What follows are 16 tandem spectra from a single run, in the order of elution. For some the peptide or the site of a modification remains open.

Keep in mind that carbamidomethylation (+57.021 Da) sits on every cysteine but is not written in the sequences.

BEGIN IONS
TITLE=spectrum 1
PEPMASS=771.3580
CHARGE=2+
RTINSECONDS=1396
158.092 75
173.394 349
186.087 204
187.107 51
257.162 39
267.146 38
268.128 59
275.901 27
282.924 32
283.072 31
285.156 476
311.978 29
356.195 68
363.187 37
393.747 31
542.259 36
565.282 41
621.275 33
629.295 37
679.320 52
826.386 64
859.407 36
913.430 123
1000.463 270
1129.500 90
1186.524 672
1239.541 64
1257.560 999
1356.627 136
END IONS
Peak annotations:
363.19: y3 +TDK
565.28: y5 +TT
679.32: y6 +N
826.39: y7 +F
913.43: y8 +S
1000.46: y9 +S
1129.50: y10 +E
1186.52: y11 +G
1257.56: y12 +A
1356.63: y13 +V
186.09: b2 +NA
285.16: b3 +V
356.20: b4 +A
542.26: b6 +GE
629.30: b7 +S
1239.54: y12-H2O
267.15: b3-H2O
268.13: b3-NH3
158.09: a2
257.16: a3
First choice: NAVAGESSFNTTTDK
Conf.: secure
Alternative assignments: none

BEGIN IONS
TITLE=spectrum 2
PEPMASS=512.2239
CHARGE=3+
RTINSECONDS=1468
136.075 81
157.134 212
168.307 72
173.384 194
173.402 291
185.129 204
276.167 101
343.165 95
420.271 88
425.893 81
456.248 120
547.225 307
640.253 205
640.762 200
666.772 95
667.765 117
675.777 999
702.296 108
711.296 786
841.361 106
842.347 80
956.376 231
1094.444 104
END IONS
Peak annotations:
841.36: y6
956.38: y7 +D
547.23: y8^2 +H
640.25: y10^2 +GE
675.78: y11^2 +A
711.30: y12^2 +A
185.13: b2 +LA
666.77: y11-H2O^2
702.30: y12-H2O^2
157.13: a2
136.08: immonium Y
First choice: LAAGEHDDW[Oxidation]EGYR
Conf.: favoured
Alternative assignments: none

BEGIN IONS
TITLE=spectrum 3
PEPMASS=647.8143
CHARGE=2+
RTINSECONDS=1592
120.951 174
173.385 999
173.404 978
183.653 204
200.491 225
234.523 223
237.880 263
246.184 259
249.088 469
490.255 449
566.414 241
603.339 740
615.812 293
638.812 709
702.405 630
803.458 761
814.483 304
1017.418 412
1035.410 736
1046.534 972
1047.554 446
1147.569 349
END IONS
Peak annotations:
246.18: y2 +VK
490.26: y4 +N[Deamidated]E
603.34: y5 +I
702.41: y6 +V
803.46: y7 +T
1046.53: y9 +NE
1147.57: y10 +T
249.09: b2 +M[Oxidation]T
638.81: precursor-H2O^2
First choice: M[Oxidation]TNETVIN[Deamidated]EVK
Conf.: probable
Alternative assignments: none

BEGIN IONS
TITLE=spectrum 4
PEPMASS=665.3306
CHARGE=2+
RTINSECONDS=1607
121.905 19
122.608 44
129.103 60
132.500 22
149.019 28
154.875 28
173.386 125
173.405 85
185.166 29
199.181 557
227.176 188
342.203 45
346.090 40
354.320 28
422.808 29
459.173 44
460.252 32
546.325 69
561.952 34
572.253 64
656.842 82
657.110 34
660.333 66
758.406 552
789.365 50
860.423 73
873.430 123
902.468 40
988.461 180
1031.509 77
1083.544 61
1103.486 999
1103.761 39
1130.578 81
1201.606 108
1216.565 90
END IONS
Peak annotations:
546.33: y5
758.41: y7 +PD
873.43: y8 +D
988.46: y9 +D
1103.49: y10 +D
1216.57: y11 +I
227.18: b2 +LI
342.20: b3 +D
572.25: b5 +DD
129.10: y1-H2O
199.18: a2
346.09: internal DDD
459.17: internal IDDD
First choice: LIDDDPDGQLTK
Conf.: secure
Alternative assignments: none

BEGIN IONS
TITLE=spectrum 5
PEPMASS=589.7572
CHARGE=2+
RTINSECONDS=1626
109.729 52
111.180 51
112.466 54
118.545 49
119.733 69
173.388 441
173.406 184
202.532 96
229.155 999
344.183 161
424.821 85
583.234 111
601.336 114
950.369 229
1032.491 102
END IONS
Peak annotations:
229.16: y2 +PL
344.18: y3 +D
950.37: b9
First choice: EATETSSEDPL
Conf.: uncertain
Alternative assignments: none

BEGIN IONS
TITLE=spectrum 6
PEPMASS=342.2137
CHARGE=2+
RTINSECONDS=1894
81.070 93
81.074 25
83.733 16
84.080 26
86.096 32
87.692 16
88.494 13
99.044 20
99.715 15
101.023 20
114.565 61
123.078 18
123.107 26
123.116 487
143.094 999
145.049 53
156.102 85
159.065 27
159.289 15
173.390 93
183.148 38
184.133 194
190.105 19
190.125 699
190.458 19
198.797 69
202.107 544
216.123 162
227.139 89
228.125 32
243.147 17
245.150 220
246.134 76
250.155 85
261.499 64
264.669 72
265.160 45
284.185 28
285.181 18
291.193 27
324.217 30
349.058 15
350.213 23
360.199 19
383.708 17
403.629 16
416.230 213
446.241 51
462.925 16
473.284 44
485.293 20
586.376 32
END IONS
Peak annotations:
473.28: y5
586.38: y6 +I
250.16: b3-H2O
183.15: a2
86.10: immonium L/I
First choice: PIGAIGR
Conf.: outside chance
Alternative assignments: none

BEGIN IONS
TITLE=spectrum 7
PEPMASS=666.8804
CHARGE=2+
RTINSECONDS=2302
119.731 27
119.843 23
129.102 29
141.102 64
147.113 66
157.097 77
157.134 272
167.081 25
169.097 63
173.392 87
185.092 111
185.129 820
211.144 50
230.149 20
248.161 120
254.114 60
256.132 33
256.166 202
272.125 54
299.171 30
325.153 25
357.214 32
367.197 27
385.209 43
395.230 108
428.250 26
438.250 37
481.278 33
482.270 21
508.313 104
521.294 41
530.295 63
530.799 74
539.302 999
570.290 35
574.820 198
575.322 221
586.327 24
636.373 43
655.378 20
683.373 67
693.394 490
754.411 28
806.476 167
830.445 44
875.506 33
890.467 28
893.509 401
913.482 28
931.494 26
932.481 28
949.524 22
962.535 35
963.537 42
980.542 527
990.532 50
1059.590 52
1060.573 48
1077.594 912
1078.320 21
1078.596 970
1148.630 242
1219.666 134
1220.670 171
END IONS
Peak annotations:
147.11: y1 +K
248.16: y2 +T
395.23: y3 +F
508.31: y4 +L
636.37: y5 +Q
693.39: y6 +G
806.48: y7 +L
893.51: y8 +S
980.54: y9 +S
1077.59: y10 +P
539.30: y10^2
1148.63: y11 +A
574.82: y11^2
1219.67: y12 +A
185.13: b2 +IA
256.17: b3 +A
129.10: y1-H2O
230.15: y2-H2O
875.51: y8-H2O
438.25: y8-H2O^2
962.54: y9-H2O
1059.59: y10-H2O
1060.57: y10-NH3
530.30: y10-H2O^2
157.13: a2
141.10: internal AP-CO
157.10: internal PS-CO
167.08: internal PS-H2O
169.10: internal AP
185.09: internal PS
254.11: internal PSS-H2O
272.13: internal PSS
299.17: internal LGQ
385.21: internal PSSL
570.29: internal PSSLGQ
530.80: y10-H2O^2 iso1
575.32: y11^2 iso1
963.54: y9-H2O iso1
1078.60: y10 iso1
1220.67: y12 iso1
First choice: IAAPSSLGQLFTK
Conf.: secure
Alternative assignments: none

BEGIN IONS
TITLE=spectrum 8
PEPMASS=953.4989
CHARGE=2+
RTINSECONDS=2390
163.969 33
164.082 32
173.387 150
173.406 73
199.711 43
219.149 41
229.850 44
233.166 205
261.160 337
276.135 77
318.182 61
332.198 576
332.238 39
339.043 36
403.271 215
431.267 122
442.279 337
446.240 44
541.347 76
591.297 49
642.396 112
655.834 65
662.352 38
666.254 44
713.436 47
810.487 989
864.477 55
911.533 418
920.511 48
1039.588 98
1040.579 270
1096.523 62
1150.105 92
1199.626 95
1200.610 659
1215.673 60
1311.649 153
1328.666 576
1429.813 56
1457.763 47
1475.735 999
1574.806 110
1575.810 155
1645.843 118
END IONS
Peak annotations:
442.28: y4
541.35: y5 +V
642.40: y6 +T
713.44: y7 +A
810.49: y8 +P
911.53: y9 +T
1040.58: y10 +Q[Deamidated]
1200.61: y11 +C
1328.67: y12 +Q
1475.74: y13 +F
1574.81: y14 +V
1645.84: y15 +A
261.16: b2 +FI
332.20: b3 +A
431.27: b4 +V
1096.52: b9
1311.65: y12-NH3
655.83: y12-H2O^2
233.17: a2
403.27: a4
276.14: internal FQ
318.18: internal AVF
446.24: internal AVFQ
1575.81: y14 iso1
First choice: FIAVFQCQ[Deamidated]TPATVGPIR
Conf.: secure
Alternative assignments: none

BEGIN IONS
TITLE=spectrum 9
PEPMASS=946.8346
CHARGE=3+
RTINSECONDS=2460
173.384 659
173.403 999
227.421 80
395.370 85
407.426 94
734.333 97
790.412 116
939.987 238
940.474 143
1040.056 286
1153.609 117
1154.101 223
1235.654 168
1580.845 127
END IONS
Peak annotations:
1235.65: y12
939.99: y18^2
1040.06: y20^2 +SI
1153.61: y22^2 +NL
1154.10: y22^2 iso1
First choice: AAINYNLSIGN[Deamidated]KPVFSNGDTTVTVTLK
Conf.: outside chance
Alternative assignments: AAINYNLSIGNKPVFSN[Deamidated]GDTTVTVTLK (outside chance)
These differ only in where the modification sits.

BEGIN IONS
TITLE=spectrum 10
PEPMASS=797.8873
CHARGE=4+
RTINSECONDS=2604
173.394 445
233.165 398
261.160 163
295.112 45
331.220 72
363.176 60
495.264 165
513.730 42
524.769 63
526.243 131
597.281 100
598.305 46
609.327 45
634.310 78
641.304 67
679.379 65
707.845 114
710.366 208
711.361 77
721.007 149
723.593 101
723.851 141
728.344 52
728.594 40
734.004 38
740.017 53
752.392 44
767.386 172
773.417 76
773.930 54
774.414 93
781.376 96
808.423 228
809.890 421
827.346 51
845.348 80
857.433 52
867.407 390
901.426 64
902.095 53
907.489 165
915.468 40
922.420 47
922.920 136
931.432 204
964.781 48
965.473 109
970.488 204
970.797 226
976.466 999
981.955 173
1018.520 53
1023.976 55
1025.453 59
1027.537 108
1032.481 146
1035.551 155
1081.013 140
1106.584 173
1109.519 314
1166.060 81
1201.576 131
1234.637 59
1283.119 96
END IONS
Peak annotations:
331.22: y2 +RR
495.26: y8^2
634.31: y10^2 +YD
707.85: y11^2 +F
781.38: y12^2 +F
809.89: y13^2 +G
867.41: y14^2 +D
931.43: y15^2 +Q
981.96: y16^2 +T
1032.48: y17^2 +T
1081.01: y18^2 +P
721.01: y18^3
1109.52: y19^2 +G
740.02: y19^3
1166.06: y20^2 +I
1201.58: y21^2 +A
1283.12: y22^2 +Y
901.43: y23^3 +H
976.47: y26^3 +PGA
261.16: b2 +LF
857.43: b8
1027.54: b10 +IG
641.30: y5-NH3
922.42: y15-H2O^2
922.92: y15-NH3^2
1023.98: y17-NH3^2
1106.58: b11-H2O
233.17: a2
526.24: internal PGAHY
597.28: internal PGAHYA
First choice: LFPGAHYAIGPTTQDGFFYDFALPDDRR as its M+1 isotope
Conf.: secure
Alternative assignments: none

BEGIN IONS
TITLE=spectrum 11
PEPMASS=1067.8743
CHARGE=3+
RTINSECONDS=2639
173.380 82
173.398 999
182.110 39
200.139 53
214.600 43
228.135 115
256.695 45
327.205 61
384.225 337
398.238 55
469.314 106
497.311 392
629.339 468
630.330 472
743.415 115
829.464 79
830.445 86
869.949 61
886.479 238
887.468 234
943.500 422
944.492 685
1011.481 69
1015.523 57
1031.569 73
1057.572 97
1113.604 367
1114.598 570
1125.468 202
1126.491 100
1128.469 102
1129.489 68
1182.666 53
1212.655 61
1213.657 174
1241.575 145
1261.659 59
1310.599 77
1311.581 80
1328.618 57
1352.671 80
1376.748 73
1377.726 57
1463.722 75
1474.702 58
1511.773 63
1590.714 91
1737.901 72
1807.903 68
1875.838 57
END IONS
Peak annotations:
630.33: y6
743.42: y7 +I
830.45: y8 +S
887.47: y9 +G
944.49: y10 +G
1057.57: y11 +I
1114.60: y12 +G
1213.66: y13 +V
1376.75: y14 +Y
1352.67: y26^2
228.14: b2 +NI
327.21: b3 +V
384.23: b4 +G
497.31: b5 +I
1737.90: b16
1113.60: b11-H2O
1807.90: b17-NH3
200.14: a2
First choice: NIVGIPTTAYTESYNLSYVGIGGSIPASAQ[Deamidated]R as its M+1 isotope
Conf.: probable
Alternative assignments: none

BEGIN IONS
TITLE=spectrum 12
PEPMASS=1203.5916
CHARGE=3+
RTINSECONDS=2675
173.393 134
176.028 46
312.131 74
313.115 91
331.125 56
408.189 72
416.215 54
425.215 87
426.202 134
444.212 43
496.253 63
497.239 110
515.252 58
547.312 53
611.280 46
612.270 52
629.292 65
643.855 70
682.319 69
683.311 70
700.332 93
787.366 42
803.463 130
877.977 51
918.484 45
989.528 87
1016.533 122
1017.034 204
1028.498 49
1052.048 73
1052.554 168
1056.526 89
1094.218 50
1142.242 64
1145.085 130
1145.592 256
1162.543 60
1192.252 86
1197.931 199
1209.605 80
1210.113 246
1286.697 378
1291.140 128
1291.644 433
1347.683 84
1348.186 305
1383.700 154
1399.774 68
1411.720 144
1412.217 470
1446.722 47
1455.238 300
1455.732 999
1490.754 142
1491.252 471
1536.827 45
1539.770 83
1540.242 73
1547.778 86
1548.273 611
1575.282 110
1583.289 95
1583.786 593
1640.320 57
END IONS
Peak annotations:
547.31: y5
803.46: y8 +AGK
918.48: y9 +D
989.53: y10 +A
1286.70: y13 +PTV
643.86: y13^2
1399.77: y14 +L
1536.83: y15 +H
877.98: y17^2 +AF
1016.53: y20^2 +GGY
1052.05: y21^2 +A
1145.09: y22^2 +W
1209.61: y23^2 +E
1291.14: y24^2 +Y
1347.68: y25^2 +L
1411.72: y27^2 +GA
1455.24: y28^2 +S
1490.75: y29^2 +A
1547.78: y30^2 +N
1583.29: y31^2 +A
331.13: b4
444.21: b5 +I
515.25: b6 +A
629.29: b7 +N
700.33: b8 +A
787.37: b9 +S
1028.50: b12 +GAL
416.22: y4-H2O
1446.72: y28-NH3^2
313.12: b4-H2O
426.20: b5-H2O
497.24: b6-H2O
611.28: b7-H2O
612.27: b7-NH3
682.32: b8-H2O
683.31: b8-NH3
1197.93: precursor-NH3^3
1017.03: y20^2 iso1
1052.55: y21^2 iso1
1145.59: y22^2 iso1
1412.22: y27^2 iso1
1455.73: y28^2 iso1
1491.25: y29^2 iso1
First choice: AN[Deamidated]GSIANASGALYEWAGGYAFHLPTVADAGKIEASK
Conf.: probable
Alternative assignments: none

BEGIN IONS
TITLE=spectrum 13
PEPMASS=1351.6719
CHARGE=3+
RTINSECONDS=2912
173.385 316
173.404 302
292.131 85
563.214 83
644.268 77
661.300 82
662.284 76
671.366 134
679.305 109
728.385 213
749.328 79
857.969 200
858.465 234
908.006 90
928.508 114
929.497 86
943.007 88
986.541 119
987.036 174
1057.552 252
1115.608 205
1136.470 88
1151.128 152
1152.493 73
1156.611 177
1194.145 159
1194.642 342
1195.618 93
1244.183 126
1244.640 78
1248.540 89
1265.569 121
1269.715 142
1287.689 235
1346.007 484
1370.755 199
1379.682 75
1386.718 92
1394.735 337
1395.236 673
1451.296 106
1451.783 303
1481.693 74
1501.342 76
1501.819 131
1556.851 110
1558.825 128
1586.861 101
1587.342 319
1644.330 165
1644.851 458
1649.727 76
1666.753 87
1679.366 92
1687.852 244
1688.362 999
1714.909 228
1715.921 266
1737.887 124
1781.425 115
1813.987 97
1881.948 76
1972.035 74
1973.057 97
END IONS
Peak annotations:
671.37: y5
728.39: y6 +G
928.51: y8 +SL
1057.55: y9 +E
1156.61: y10 +V
1269.72: y11 +L
1370.76: y12 +T
1556.85: y14 +SV
1714.91: y16 +GT
857.97: y16^2
1813.99: y17 +V
943.01: y18^2 +A
1972.04: y19 +S
986.54: y19^2
1194.15: y24^2
1394.74: y28^2
1451.30: y29^2 +I
1586.86: y32^2 +GDV
1644.33: y33^2 +N[Deamidated]
1687.85: y34^2 +S
292.13: b2 +QY
679.31: b6
1152.49: b11
1265.57: b12 +I
1666.75: b16
1451.78: y13-H2O
1679.37: y34-NH3^2
563.21: b5-NH3
661.30: b6-H2O
662.28: b6-NH3
749.33: b7-NH3
1248.54: b12-NH3
1649.73: b16-NH3
1881.95: b38-NH3^2
1346.01: precursor-NH3^3
858.47: y16^2 iso1
987.04: y19^2 iso1
1194.64: y24^2 iso1
1395.24: y28^2 iso1
1715.92: y16 iso1
First choice: QYSNSVSN[Deamidated]GDVISQSVSAGTVSAVGTSVTLVESLGPHYVR
Conf.: probable
Alternative assignments: none

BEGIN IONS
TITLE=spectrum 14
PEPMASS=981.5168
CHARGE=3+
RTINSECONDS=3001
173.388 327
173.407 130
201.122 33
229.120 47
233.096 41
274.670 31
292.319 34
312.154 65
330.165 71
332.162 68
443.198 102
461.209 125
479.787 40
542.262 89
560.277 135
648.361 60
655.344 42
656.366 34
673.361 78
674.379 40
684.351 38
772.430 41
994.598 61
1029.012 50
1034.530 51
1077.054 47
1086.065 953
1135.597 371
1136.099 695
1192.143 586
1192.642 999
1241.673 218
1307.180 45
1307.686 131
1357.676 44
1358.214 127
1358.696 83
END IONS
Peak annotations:
648.36: y5
1034.53: y9
1086.07: y20^2
1135.60: y21^2 +V
1192.14: y22^2 +I
1241.67: y23^2 +V
1307.18: y24^2 +M
229.12: b2 +EV
330.17: b3 +T
461.21: b4 +M
560.28: b5 +V
673.36: b6 +I
772.43: b7 +V
1029.01: y19-NH3^2
1077.05: y20-H2O^2
312.15: b3-H2O
443.20: b4-H2O
542.26: b5-H2O
655.34: b6-H2O
201.12: a2
233.10: internal TM
1136.10: y21^2 iso1
1192.64: y22^2 iso1
1307.69: y24^2 iso1
First choice: EVTMVIVPDLVTAATRPDGTIDLAMWK
Conf.: probable
Alternative assignments: none

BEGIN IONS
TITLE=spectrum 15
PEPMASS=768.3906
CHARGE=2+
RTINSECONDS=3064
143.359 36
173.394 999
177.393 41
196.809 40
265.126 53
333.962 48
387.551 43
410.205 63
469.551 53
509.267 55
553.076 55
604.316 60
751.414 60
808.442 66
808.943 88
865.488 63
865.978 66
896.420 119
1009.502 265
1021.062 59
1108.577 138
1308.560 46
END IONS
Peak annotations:
604.32: y5
896.42: y7 +EY
1009.50: y8 +L
1108.58: y9 +V
410.21: b4-H2O
509.27: b5-H2O
First choice: EGLQVLEYFLSTH
Conf.: probable
Alternative assignments: none

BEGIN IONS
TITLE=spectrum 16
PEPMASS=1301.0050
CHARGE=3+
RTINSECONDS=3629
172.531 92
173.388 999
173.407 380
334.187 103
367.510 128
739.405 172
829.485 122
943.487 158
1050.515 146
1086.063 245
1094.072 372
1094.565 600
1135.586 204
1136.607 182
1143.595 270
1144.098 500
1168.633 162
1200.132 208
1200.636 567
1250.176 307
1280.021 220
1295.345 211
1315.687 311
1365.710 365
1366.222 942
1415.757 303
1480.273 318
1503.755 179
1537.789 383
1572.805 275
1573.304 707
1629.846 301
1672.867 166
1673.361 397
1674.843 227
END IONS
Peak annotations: -
First choice: unknown

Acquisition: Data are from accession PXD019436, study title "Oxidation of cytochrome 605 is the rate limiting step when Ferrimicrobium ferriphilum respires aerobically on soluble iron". The sample material stems from Ferrimicrobium acidiphilum DSM 19497. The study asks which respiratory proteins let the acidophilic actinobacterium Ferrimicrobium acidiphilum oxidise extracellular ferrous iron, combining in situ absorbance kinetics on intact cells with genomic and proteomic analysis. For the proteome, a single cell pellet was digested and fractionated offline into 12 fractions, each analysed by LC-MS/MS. Sample details: run type: fraction series; strain: DSM 19497; material: cells; fraction: basic reverse phase fraction 03. The protease here was trypsin. Fragmentation by HCD; spectra measured on Orbitrap Fusion.